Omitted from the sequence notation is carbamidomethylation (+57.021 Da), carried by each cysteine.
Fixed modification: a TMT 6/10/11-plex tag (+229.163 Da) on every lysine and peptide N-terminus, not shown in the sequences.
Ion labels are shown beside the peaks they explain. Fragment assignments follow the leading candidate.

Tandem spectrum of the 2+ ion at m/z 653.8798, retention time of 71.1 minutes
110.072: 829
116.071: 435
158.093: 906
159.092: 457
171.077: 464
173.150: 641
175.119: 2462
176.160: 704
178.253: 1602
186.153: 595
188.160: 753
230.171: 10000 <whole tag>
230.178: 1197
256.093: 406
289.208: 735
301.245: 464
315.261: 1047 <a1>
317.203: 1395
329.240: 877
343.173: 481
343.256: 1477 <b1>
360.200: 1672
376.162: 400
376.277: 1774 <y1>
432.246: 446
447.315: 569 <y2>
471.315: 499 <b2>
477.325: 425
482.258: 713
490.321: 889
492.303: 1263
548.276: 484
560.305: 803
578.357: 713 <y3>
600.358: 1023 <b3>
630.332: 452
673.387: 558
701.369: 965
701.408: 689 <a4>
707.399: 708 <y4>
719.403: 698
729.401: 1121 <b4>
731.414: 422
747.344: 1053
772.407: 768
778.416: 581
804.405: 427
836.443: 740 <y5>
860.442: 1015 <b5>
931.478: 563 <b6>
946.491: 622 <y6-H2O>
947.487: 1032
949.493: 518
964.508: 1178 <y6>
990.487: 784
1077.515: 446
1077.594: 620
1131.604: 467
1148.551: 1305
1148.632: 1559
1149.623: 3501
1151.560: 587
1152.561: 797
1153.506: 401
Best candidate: LQEEMAK, 0.99
Molecular formula: C51[13C]8H101N11[15N]2O17S | Calculated monoisotopic mass: 1305.7368 Da | Error: +6.3 ppm | Backbone bonds with an ion: 6 of 6 | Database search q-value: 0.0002 | Precursor neutral mass: 1305.745 Da | Order not fixed by the main ion series: none

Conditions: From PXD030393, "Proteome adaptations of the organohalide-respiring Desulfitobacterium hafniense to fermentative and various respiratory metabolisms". Taxonomy: Desulfitobacterium hafniense DCB-2. Conditions of this sample: strain: DCB-2; material: cells; extract: OFF-Gel peptide fraction; fraction: 02. The sample was digested using trypsin. These are HCD spectra acquired on Orbitrap Fusion Lumos.